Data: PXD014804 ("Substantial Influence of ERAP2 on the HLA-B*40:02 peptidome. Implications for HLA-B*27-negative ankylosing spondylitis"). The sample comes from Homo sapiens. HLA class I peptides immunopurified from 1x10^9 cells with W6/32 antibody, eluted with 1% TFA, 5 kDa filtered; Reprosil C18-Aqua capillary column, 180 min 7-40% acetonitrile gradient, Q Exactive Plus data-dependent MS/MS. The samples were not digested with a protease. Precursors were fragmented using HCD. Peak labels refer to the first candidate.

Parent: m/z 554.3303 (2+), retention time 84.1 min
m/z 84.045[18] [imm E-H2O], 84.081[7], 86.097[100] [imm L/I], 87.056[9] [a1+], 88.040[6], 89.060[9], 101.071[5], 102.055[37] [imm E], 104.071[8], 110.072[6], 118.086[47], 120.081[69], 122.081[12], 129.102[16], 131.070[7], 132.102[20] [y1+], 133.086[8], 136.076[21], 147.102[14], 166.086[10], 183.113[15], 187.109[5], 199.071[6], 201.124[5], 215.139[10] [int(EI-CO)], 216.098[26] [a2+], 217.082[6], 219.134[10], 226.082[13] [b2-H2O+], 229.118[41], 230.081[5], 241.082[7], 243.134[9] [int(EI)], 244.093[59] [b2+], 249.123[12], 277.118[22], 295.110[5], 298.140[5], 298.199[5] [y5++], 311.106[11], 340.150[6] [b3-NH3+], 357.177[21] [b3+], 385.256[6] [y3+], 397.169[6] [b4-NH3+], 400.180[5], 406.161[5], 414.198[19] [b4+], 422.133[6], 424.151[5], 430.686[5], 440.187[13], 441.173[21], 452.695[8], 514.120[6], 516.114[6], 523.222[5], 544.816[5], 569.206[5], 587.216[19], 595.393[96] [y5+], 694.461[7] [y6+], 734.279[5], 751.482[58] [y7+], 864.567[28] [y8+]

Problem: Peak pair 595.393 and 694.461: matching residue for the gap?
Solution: They sit 99.068 apart, and that matches valine (V) (residue mass 99.068).

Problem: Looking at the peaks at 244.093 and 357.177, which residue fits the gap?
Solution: A difference of 113.084 is observed; it matches leucine or isoleucine (L/I), residue mass 113.084.

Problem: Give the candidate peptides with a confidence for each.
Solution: NEIGVPLPRL (confidence 99%)

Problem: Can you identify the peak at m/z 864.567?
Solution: m/z 864.567: y8+, the last 8 residues (IGVPLPRL), charge 1+.